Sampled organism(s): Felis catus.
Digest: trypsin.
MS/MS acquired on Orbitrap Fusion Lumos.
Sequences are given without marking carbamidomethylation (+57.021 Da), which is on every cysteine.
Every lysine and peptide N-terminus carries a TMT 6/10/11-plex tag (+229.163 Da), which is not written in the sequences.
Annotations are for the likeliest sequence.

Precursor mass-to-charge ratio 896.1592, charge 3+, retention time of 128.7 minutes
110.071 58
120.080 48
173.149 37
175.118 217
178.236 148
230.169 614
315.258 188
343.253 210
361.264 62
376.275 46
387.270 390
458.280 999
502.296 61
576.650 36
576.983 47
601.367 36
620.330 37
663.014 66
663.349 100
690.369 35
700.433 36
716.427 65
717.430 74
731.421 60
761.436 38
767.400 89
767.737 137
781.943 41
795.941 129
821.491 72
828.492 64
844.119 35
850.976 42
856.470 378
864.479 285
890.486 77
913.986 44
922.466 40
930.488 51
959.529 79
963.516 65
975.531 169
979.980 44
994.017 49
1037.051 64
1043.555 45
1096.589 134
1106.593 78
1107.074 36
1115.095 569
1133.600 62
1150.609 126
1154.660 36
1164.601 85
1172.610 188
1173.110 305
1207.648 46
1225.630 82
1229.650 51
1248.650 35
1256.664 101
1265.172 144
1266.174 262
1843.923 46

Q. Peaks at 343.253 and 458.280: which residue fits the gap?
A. A residue mass of 115.027, that of asparagine (N) with deamidation, matches the observed gap of 115.027.

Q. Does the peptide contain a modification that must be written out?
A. Yes (deamidation on N2).

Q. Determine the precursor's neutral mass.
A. 2685.456 Da, obtained as 3 × (m/z − 1.00728).

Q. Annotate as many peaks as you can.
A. y1 +R at 175.118, y3 +LV at 387.270, y4 +D at 502.296, y5 +V at 601.367, y6 +V at 700.433, y7 +Q at 828.492, y8 +M at 959.529, y9 +H at 1096.589, y10 +E at 1225.630, y12 2+ +KE at 856.470, y13 2+ +D at 913.986, y14 2+ +V at 963.516, y15 2+ +F at 1037.051, y17 2+ +GV at 1115.095, y18 2+ +N[Deamidated] at 1172.610, b1 +I at 343.253, b2 +N[Deamidated] at 458.280, b5 +GVF at 761.436, b7 +VD at 975.531, b9 2+ +KE at 731.421, b10 2+ +E at 795.941, b13 2+ +HMQ at 994.017, b14 2+ +V at 1043.555, b16 2+ +VD at 1150.609, a1 at 315.258, parent-NH3 3+ at 890.486, imm H at 110.071, imm F at 120.080, cleaved tag at 230.169, y18 2+ isotope at 1173.110

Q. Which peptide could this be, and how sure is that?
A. IN[Deamidated]GVFVDKEEHMQVVDLVR [confident]